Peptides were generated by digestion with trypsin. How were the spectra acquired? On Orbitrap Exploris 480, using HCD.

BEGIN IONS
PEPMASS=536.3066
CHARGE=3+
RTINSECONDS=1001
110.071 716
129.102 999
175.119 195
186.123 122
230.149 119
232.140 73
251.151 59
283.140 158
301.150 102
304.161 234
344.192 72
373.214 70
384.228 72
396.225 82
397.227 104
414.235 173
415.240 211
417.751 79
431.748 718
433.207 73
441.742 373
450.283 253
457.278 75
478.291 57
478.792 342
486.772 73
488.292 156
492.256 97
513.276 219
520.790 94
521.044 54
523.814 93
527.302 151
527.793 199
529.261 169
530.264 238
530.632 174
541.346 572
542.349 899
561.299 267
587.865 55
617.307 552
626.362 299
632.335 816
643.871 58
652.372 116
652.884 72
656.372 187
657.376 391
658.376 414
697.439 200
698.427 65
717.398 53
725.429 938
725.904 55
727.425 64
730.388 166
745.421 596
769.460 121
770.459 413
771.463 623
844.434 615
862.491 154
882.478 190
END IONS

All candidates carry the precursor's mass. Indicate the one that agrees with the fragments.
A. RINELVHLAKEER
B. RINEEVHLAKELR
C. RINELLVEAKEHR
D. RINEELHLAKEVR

Final answer: A, RINELVHLAKEER. Matching b and y ions: 18 for A, 4 for B, 5 for C and 4 for D.

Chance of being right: 0.99
Fragment annotation: 175.119 = y1 | 304.161 = y2 | 433.207 = y3 | 561.299 = y4 | 632.335 = y5 | 745.421 = y6 | 373.214 = y6(2+) | 882.478 = y7 | 441.742 = y7(2+) | 725.904 = y12(2+) | 513.276 = b4 | 626.362 = b5 | 725.429 = b6 | 862.491 = b7 | 431.748 = b7(2+) | 488.292 = b8(2+) | 523.814 = b9(2+) | 652.372 = b11(2+) | 717.398 = y12-NH3(2+) | 643.871 = b11-NH3(2+) | 697.439 = a6 | 530.632 = p-NH3(3+) | 251.151 = internal-HL | 450.283 = internal-HLAK | 110.071 = immonium H
Looks chimeric with: DGKLDPVIGR (2+), giving 232.140 = y2 | 301.150 = b3 | 414.235 = b4 | 529.261 = b5 | 541.346 = y5 | 656.372 = y6 | 769.460 = y7